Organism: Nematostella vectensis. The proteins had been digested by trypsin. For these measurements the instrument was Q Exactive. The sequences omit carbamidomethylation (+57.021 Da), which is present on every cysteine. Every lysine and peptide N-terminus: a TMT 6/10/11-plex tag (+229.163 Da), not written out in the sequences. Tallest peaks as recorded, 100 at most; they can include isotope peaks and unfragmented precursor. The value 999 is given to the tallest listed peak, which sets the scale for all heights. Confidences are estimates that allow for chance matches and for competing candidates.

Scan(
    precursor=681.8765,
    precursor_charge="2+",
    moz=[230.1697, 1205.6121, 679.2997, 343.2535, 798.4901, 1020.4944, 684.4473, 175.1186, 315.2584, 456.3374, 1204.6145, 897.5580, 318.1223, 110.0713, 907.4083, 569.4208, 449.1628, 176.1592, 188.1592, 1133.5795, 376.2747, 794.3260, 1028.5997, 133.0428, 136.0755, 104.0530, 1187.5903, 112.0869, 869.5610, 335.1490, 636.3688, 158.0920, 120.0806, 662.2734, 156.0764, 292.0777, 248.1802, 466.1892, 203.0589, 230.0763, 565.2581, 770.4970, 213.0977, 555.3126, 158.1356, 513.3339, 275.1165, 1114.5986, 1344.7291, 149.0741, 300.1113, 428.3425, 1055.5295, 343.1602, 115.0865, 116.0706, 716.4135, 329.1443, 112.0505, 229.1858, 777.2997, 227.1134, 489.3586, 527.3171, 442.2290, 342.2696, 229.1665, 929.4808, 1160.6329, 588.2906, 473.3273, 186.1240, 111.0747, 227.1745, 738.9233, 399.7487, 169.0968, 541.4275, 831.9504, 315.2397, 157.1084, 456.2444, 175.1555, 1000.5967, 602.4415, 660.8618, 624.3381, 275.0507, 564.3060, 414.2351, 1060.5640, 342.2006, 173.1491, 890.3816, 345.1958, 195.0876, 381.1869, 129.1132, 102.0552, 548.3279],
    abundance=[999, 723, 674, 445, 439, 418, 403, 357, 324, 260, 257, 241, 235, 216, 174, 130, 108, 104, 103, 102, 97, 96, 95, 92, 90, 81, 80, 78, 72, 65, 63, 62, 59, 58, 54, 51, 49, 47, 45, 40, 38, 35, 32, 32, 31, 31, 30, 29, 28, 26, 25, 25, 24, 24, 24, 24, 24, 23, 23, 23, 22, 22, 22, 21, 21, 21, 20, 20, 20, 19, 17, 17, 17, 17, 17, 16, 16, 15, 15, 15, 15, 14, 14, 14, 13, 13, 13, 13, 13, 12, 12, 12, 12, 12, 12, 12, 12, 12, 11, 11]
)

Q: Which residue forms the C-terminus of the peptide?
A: It is arginine (R).

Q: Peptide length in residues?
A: Residues: 9.

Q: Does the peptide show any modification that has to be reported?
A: The answer is no.

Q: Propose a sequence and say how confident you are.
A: ILLDNVMCR 0.99

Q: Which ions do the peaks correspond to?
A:
m/z 104.0530: M immonium
m/z 112.0869: R-NH3 immonium
m/z 129.1132: R immonium
m/z 133.0428: C(cam) immonium
m/z 157.1084: y1-H2O
m/z 158.0920: y1-NH3
m/z 175.1186: y1
m/z 227.1745: LL internal
m/z 230.0763: DN internal
m/z 230.1697: whole tag
m/z 292.0777: MC internal
m/z 315.2584: a1
m/z 318.1223: y2-NH3
m/z 329.1443: DNV internal
m/z 335.1490: y2
m/z 342.2006: LLD internal
m/z 343.1602: LDN internal
m/z 343.2535: b1
m/z 428.3425: a2
m/z 442.2290: LDNV internal
m/z 449.1628: y3-NH3
m/z 456.2444: LLDN internal
m/z 456.3374: b2
m/z 466.1892: y3
m/z 541.4275: a3
m/z 565.2581: y4
m/z 569.4208: b3
m/z 662.2734: y5-NH3
m/z 679.2997: y5
m/z 684.4473: b4
m/z 770.4970: a5
m/z 777.2997: y6-NH3
m/z 794.3260: y6
m/z 798.4901: b5
m/z 869.5610: a6
m/z 890.3816: y7-NH3
m/z 897.5580: b6
m/z 907.4083: y7
m/z 1020.4944: y8
m/z 1028.5997: b7